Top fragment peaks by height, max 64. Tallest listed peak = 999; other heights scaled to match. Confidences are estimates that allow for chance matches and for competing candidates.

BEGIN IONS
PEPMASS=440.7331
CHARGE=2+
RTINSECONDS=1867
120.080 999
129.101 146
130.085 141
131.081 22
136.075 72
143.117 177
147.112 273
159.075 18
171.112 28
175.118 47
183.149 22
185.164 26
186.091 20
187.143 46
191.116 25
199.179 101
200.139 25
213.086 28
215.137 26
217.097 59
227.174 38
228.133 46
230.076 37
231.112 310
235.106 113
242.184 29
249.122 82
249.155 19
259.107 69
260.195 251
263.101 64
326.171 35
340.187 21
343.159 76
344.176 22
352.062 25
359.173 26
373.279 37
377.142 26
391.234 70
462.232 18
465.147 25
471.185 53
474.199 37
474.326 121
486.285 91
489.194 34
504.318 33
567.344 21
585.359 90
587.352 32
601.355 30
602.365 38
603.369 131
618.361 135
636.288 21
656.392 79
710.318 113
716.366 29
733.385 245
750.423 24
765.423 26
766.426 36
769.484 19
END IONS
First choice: FDNIMLK
Confidence: 99%
Mods: none
Molecular formula: C40H65N9O11S
Mass error: -0.9 ppm
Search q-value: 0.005
Neutral mass: 879.452 Da
Order not shown by the fragments: none
Ion assignments:
  120.080 imm F
  129.101 y1-H2O+
  130.085 y1-NH3+
  147.112 y1+
  200.139 internal-NI-CO
  228.133 internal-NI
  230.076 internal-DN
  235.106 a2+
  242.184 y2-H2O+
  260.195 y2+
  263.101 b2+
  343.159 internal-DNI
  359.173 internal-NIM
  377.142 b3+
  391.234 y3+
  474.199 internal-DNIM
  504.318 y4+
  618.361 y5+
  716.366 y6-NH3+
  733.385 y6+

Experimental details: Protease for the digest: trypsin. The instrument was Orbitrap Exploris 480, and the fragmentation method was HCD.